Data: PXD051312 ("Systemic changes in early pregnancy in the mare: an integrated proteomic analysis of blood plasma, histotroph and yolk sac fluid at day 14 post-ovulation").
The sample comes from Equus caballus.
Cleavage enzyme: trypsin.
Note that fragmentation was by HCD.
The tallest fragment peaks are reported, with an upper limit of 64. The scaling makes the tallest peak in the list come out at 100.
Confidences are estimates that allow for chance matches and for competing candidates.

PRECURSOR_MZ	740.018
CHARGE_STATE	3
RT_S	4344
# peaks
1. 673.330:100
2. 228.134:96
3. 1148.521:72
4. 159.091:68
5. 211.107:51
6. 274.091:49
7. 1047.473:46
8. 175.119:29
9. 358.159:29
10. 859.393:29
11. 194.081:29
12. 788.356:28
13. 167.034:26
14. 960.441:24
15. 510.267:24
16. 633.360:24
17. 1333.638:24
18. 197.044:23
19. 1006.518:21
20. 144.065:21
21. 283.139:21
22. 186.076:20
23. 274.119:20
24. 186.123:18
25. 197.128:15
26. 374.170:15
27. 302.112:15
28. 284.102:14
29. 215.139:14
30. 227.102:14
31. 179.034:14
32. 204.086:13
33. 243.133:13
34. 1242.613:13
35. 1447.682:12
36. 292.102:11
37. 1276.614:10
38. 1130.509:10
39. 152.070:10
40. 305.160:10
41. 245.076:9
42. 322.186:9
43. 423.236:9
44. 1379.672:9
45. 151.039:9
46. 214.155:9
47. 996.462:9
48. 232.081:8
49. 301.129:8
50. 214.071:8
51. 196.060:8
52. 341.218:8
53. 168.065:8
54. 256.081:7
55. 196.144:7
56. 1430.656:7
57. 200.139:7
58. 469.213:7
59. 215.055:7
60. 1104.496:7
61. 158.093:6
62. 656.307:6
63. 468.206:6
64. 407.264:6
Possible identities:
1) VQLEDWNGKTSTADYSTFR	very high, 99%
Modifications: none
Explained intensity: 63%
Species: Equus caballus
Observed mass: 2217.032 Da
Residues whose order the peaks leave open: V1-Q2, E4-W6
Interpreted peaks: y1-NH3 (158.09); imm W (159.09); y1 (175.12); internal GK (186.12); a2 (200.14); b2-NH3 (211.11); internal LE-CO (215.14); b2 (228.13); internal LE (243.13); internal ED (245.08); internal DW-CO (274.12); internal WN (301.13); internal DW (302.11); y2-NH3 (305.16); y2 (322.19); b3 (341.22); internal LED (358.16); y3 (423.24); y4 (510.27); y5-NH3 (656.31); y5 (673.33); y6 (788.36); y7 (859.39); y8 (960.44); y9 (1047.47); y10-H2O (1130.51); y10 (1148.52); y11 (1276.61); y12 (1333.64); y13-NH3 (1430.66); y13 (1447.68)